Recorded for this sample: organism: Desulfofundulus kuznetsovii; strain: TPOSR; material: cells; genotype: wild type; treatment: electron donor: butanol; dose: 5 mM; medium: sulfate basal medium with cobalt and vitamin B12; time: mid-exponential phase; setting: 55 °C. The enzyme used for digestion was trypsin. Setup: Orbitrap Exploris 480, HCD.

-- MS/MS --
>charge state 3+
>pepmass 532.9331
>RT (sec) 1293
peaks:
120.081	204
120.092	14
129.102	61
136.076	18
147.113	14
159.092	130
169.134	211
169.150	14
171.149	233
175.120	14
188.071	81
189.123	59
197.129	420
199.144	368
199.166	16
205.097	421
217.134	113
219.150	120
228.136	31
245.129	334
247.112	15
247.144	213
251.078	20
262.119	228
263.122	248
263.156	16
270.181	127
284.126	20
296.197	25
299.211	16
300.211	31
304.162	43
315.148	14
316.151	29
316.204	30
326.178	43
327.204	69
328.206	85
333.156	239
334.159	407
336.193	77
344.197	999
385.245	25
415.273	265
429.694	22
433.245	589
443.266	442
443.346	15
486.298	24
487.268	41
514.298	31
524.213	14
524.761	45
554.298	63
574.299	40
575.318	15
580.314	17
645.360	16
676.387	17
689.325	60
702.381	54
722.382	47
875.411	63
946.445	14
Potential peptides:
1) AAKPGEPAWDSPWGK, probable, 90%
Modified residues: none
Molecular formula: C74H105N19O21
Bonds covered: 7 of 14
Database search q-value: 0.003
Source protein: Cysteine--tRNA ligase (cysS, A0A1M6G3N2)
Order not fixed by the main ion series: A1-E6, P12-G14
Fragment assignments: 129.10 (y_1-H2O) | 147.11 (y_1) | 159.09 (immonium W) | 326.18 (b_7²⁺) | 429.69 (y_7-NH3²⁺) | 487.27 (y_4) | 554.30 (b_6) | 574.30 (y_5) | 689.33 (y_6) | 722.38 (b_8) | 875.41 (y_7) | 946.45 (y_8)